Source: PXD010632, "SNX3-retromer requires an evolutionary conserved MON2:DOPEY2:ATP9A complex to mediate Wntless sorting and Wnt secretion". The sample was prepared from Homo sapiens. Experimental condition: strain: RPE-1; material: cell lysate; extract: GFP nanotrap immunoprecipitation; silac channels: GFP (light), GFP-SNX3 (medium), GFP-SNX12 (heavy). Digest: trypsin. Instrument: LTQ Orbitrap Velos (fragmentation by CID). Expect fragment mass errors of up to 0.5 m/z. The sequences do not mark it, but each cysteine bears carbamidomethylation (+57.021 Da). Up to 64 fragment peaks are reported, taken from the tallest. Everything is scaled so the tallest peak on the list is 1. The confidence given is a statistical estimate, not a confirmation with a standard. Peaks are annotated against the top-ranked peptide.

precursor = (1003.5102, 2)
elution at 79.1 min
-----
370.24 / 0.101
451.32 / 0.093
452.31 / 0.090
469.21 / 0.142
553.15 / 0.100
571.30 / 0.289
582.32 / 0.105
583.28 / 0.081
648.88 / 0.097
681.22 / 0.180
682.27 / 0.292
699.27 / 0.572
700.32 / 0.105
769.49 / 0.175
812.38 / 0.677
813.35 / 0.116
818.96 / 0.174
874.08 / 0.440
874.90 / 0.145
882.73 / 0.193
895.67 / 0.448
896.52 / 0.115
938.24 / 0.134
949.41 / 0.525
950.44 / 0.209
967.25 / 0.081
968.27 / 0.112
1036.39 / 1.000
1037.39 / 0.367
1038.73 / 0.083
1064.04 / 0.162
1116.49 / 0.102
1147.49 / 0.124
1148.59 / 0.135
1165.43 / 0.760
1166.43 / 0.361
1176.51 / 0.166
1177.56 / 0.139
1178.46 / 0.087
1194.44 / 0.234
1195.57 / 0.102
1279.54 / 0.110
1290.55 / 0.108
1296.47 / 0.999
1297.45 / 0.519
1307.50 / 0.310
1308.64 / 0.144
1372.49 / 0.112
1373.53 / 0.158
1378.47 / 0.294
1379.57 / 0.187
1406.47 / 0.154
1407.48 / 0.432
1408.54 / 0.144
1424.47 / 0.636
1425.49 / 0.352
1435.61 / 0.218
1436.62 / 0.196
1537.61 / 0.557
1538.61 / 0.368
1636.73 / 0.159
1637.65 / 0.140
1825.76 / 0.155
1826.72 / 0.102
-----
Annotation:
| m/z | ion |
|---|---|
| 571.30 | y(5) |
| 699.27 | y(6) +Q |
| 812.38 | y(7) +I |
| 949.41 | y(8) +H |
| 1036.39 | y(9) +S |
| 1165.43 | y(10) +E |
| 1296.47 | y(11) +M |
| 648.88 | y(11) 2+ |
| 1424.47 | y(12) +Q |
| 1537.61 | y(13) +L |
| 769.49 | y(13) 2+ |
| 1636.73 | y(14) +V |
| 818.96 | y(14) 2+ |
| 882.73 | y(15) 2+ +Q |
| 370.24 | b(3) +LQQ |
| 469.21 | b(4) +V |
| 582.32 | b(5) +L |
| 1194.44 | b(10) |
| 1307.50 | b(11) +I |
| 1435.61 | b(12) +Q |
| 1825.76 | b(16) |
| 553.15 | y(5)-H2O |
| 681.22 | y(6)-H2O |
| 1147.49 | y(10)-H2O |
| 1406.47 | y(12)-H2O |
| 1407.48 | y(12)-NH3 |
| 1176.51 | b(10)-H2O |
| 1290.55 | b(11)-NH3 |
| 682.27 | a(6) |
| 1279.54 | a(11) or y(11)-NH3 |
| 700.32 | y(6) M+1 |
| 950.44 | y(8) M+1 |
| 1037.39 | y(9) M+1 |
| 1166.43 | y(10) M+1 |
| 1177.56 | b(10)-H2O M+1 |
| 1195.57 | b(10) M+1 |
| 1297.45 | y(11) M+1 |
| 1308.64 | b(11) M+1 |
| 1408.54 | y(12)-NH3 M+1 |
| 1425.49 | y(12) M+1 |
| 1436.62 | b(12) M+1 |
| 1538.61 | y(13) M+1 |
| 1637.65 | y(14) M+1 |
| 1826.72 | b(16) M+1 |
Top hit: LQQVLQMESHIQSTSDR[+6.0201] (confidence 99%)
Chemical formula: C76[13C]6H138N26O30S | Precursor error: +3.2 ppm | Intensity explained: 80% | Backbone bonds with an ion: 12 of 16 | Protein's organism: Homo sapiens | Neutral mass: 2005.006 Da | Residues the ladder does not order: L1-Q2, S13-D16